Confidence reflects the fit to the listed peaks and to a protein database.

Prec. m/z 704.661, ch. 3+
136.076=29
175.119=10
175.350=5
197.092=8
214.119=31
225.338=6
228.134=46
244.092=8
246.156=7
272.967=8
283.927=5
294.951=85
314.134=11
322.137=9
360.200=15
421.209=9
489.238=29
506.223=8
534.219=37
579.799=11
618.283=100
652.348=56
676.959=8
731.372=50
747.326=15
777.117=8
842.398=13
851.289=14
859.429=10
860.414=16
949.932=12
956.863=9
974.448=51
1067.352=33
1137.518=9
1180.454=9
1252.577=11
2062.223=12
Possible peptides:
* VNPDTGYINYDQLEENAR isolated at M+1 (prob. 90%)
Modifications: none
Calculated mass: 2109.9603 Da
Explained intensity: 64%
Taxon: Homo sapiens
Stretches of unproven order: V1-N2, P3-Y7
Peak labels: 136.076 imm Y; 175.119 y1; 197.092 b2-NH3; 214.119 b2; 228.134 int IN; 244.092 int DQ; 246.156 y2; 314.134 int PDT; 322.137 int TGY; 360.200 y3; 421.209 y7-H2O²⁺; 489.238 y4; 506.223 int INYD; 534.219 int PDTGY; 618.283 y5; 731.372 y6; 747.326 b7; 842.398 b8-H2O; 859.429 y7; 860.414 b8; 974.448 b9; 1137.518 b10

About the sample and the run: Organism: Homo sapiens. The protein sample was treated with trypsin for digestion. Fragmentation | HCD.